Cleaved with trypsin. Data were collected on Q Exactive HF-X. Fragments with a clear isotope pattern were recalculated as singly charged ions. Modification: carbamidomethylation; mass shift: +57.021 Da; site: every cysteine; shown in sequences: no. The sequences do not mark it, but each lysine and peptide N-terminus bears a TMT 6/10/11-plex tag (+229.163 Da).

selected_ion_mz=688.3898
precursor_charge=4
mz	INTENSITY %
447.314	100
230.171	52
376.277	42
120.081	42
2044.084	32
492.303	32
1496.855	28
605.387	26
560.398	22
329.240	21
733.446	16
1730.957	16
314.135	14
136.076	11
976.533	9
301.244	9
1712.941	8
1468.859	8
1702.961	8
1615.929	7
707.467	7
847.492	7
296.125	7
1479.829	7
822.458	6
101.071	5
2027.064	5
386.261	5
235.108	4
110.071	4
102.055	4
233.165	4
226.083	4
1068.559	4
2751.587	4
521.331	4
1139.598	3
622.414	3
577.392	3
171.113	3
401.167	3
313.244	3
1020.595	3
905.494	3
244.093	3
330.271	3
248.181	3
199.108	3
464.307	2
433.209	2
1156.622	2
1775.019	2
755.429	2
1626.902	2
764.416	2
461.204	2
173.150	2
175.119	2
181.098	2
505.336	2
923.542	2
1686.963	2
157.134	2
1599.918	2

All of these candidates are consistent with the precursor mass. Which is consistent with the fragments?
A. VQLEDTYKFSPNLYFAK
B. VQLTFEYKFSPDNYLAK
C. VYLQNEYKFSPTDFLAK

Option C: VYLQNEYKFSPTDFLAK.

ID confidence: near certain
Fragment annotation: 376.277 y1, 447.314 y2, 560.398 y3, 707.467 y4, 923.542 y6, 1020.595 y7, 1775.019 y11, 329.240 b1, 492.303 b2, 605.387 b3, 733.446 b4, 847.492 b5, 976.533 b6, 1139.598 b7, 1496.855 b8, 822.458 b9²⁺, 1730.957 b10, 2044.084 b13, 1479.829 b8-NH3, 1626.902 b9-NH3, 1712.941 b10-H2O, 2027.064 b13-NH3, 301.244 a1, 464.307 a2, 577.392 a3, 1468.859 a8, 1702.961 a10, 171.113 int PT-CO, 181.098 int PT-H2O, 199.108 int PT, 226.083 int NE-H2O, 235.108 int FS, 244.093 int NE, 296.125 int PTD-H2O, 314.135 int PTD, 401.167 int SPTD, 433.209 int FSPT, 461.204 int PTDF, 505.336 int KF, 521.331 int YK, 755.429 int YKFS, 764.416 int NEYK, 101.071 immonium Q, 102.055 immonium E, 120.081 immonium F, 136.076 immonium Y, 230.171 whole tag